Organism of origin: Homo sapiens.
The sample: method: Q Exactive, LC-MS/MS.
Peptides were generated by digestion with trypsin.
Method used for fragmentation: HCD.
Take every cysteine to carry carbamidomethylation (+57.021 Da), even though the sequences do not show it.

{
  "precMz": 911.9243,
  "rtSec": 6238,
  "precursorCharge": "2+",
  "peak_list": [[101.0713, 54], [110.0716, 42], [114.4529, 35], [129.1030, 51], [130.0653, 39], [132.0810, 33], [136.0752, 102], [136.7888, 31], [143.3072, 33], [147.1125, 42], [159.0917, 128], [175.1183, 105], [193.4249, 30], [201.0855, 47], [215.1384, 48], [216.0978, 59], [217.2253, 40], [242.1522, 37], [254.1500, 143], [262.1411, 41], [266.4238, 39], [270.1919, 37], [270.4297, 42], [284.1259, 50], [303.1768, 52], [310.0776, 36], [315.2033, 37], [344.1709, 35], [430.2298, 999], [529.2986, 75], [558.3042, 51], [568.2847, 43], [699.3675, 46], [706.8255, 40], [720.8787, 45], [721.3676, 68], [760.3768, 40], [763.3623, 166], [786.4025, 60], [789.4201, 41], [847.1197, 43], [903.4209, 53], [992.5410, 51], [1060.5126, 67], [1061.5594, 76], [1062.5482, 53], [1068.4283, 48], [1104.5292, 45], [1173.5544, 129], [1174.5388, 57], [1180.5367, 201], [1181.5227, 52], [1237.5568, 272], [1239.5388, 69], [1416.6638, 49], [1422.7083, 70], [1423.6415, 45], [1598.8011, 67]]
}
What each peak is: y1 +K 147.1125 | y2 +D 262.1411 | y4 +PA 430.2298 | y5 +V 529.2986 | y7 +SM(ox) 763.3623 | y11 1180.5367 | y12 +G 1237.5568 | y13 +W 1423.6415 | b2 +LT 215.1384 | y1-H2O 129.1030 | y7-CH4SO 699.3675 | y12-CH4SO 1173.5544 | y14-CH4SO 1416.6638 | b3-H2O 254.1500 | b6-H2O 568.2847 | parent-NH3++ 903.4209 | PAD internal 284.1259 | Imm-W 159.0917
ID: LTGAGWGGCTVSM(ox)VPADK - 0.99
Formula: C77H123N21O26S2
Monoisotopic mass: 1821.8390 Da
Matched intensity: 56%
Protein match: N-acetylgalactosamine kinase (GALK2, Q01415)
Protein positions: 399-416
Species: Homo sapiens
Measured neutral mass: 1821.834 Da
Residues the ladder does not order: L1-T2, G3-G5, G8-V11, S12-M13, P15-A16